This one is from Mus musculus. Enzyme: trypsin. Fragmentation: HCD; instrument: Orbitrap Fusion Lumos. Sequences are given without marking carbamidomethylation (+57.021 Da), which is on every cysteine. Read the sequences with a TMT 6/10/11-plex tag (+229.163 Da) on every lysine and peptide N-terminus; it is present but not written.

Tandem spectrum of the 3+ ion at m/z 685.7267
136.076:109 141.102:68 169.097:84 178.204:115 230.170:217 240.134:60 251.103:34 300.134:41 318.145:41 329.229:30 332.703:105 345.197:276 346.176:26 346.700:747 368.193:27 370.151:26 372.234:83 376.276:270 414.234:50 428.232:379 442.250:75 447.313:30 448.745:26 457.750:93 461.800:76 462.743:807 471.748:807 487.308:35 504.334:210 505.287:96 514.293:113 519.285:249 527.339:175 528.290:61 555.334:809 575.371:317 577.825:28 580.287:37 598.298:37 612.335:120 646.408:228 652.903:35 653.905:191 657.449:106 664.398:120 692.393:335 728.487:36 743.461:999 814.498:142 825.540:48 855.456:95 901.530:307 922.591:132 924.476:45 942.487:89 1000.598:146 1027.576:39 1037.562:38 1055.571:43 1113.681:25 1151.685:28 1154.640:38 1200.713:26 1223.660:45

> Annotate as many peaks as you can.
imm(Y) (136.08) | int(AP-CO) (141.10) | int(AP) (169.10) | tag ion (230.17) | int(APA) (240.13) | int(YS) (251.10) | b1 (345.20) | b4 2+ (346.70) | int(PAAQ) (368.19) | y5 2+ (372.23) | y1 (376.28) | b5 2+ (428.23) | b2 (442.25) | b6-H2O 2+ (462.74) | b6 2+ (471.75) | y2-NH3 (487.31) | y2 (504.33) | b7-H2O 2+ (519.29) | a3 (527.34) | b7 2+ (528.29) | b3 (555.33) | y3 (575.37) | b8 2+ (577.83) | int(PLHYS) (598.30) | b9-H2O 2+ (612.34) | y4 (646.41) | a4 (664.40) | b4 (692.39) | y5 (743.46) | y6 (814.50) | b5 (855.46) | y7 (901.53) | b6-H2O (924.48) | b6 (942.49) | y8 (1000.60) | a7 (1027.58) | b7-H2O (1037.56) | b7 (1055.57) | y9 (1113.68) | b8 (1154.64) | y10 (1200.71) | b9-H2O (1223.66)

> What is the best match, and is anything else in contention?
DPLHYSIVSAPAAQK (confidence 0.99)

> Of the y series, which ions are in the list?
y1, y2, y3, y4, y5, y6, y7, y8, y9 and y10.